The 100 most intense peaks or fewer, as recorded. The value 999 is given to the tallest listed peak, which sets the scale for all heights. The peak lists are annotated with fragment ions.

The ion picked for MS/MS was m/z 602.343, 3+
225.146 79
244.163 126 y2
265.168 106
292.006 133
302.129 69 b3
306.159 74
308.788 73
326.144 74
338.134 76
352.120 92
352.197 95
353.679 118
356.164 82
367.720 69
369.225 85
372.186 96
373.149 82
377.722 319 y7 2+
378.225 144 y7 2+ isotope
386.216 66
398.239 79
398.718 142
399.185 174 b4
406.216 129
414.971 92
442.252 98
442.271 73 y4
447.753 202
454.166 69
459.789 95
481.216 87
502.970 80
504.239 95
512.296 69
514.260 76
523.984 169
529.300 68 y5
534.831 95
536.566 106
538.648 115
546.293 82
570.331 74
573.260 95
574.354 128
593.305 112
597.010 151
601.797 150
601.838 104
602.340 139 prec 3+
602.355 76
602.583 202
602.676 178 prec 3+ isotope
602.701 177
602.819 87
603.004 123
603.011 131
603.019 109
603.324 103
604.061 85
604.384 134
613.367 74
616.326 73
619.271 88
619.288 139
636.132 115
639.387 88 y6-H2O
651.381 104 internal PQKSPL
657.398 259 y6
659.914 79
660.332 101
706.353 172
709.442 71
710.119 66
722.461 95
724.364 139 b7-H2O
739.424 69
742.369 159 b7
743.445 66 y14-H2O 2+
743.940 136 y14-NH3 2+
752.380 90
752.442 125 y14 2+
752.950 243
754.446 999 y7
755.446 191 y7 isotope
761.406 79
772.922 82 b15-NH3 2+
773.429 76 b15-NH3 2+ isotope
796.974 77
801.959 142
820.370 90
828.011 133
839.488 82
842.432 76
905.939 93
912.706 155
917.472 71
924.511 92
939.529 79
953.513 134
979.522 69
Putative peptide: (ac)-ATSPQKSPLVPKSPTPK (very high, 99%)
Calculated mass: 1804.0094 Da
Observed mass: 1804.007 Da
Order not fixed by the main ion series: A1-S3, Q5-S7, P8-V10, P14-T15, P16-K17

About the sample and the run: Organism: Mus musculus. Experimental condition: material: muscle; extract: endogenous peptide extract. These peptides were analyzed without prior protease digestion. Instrument | timsTOF HT.